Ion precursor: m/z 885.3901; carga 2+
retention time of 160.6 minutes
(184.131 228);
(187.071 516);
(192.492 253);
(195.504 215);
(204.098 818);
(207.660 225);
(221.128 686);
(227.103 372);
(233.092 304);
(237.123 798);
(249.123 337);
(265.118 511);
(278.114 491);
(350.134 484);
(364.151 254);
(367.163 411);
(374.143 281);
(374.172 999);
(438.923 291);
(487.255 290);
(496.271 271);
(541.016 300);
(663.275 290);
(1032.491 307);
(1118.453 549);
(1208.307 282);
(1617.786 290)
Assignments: y2-NH3 = 187.071 | y2 = 204.098 | a2 = 221.128 | b2 = 249.123 | y3-NH3 = 350.134 | b3 = 364.151 | y3 = 367.163 | internal PEF = 374.172 | internal PEFI = 487.255 | b9 = 1118.453
Best candidate: TFDSFM[+15.9949]PEFIATYNA
Conf.: 90%
Elemental formula: C82H112N16O26S
Calculated monoisotopic mass: 1768.7654 Da
Explained intensity: 48%
Bonds covered: 5 of 14
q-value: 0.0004
Organism: Chlorobaculum tepidum
Measured neutral mass: 1768.766 Da
Residues whose order the peaks leave open: T1-F2, S4-F9, I10-T12, N14-A15

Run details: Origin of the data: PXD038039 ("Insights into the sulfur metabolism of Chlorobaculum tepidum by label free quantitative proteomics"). The analysed material came from Chlorobaculum tepidum TLS. Sample details: material: whole cell lysate; time: 40 hours post incubation. enzyme=trypsin. The method of fragmentation was HCD.